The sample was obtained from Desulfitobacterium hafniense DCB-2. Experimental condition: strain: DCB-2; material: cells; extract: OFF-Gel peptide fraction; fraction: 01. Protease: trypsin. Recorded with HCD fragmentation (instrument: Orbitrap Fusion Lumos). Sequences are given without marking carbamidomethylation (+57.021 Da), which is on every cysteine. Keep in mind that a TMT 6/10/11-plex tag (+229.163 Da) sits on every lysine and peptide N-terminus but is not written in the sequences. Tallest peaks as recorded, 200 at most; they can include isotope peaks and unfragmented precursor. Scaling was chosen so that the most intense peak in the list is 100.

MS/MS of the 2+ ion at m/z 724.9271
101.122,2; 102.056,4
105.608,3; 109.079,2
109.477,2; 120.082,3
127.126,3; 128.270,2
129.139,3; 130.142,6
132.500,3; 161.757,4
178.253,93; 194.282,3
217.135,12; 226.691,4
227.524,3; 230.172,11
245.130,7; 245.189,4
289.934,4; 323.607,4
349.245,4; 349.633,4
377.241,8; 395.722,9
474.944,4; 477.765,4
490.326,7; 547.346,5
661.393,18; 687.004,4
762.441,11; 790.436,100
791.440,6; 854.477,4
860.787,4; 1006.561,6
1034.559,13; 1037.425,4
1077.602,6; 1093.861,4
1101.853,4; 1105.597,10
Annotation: 102.06 -> immonium E, 120.08 -> immonium F, 127.13 -> tag reporter, 129.14 -> tag reporter, 130.14 -> tag reporter, 217.14 -> int(PF-CO), 230.17 -> whole tag, 245.13 -> int(PF), 245.19 -> y2, 349.25 -> a1, 377.24 -> b1, 490.33 -> b2, 547.35 -> b3, 661.39 -> b4, 762.44 -> a5, 790.44 -> b5, 791.44 -> b5 isotope, 1006.56 -> a7, 1034.56 -> b7, 1077.60 -> a8, 1105.60 -> b8
Best match: FIGNEPFAVLL
P(correct): 99%
Runners-up: none in contention
Molecular formula: C68[13C]4H110N13[15N]O17
Monoisotopic mass: 1447.8278 Da
Mass error: +8.2 ppm
Bond coverage: 8 of 10
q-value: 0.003
Species: Desulfitobacterium hafniense
Order not shown by the fragments: P6-F7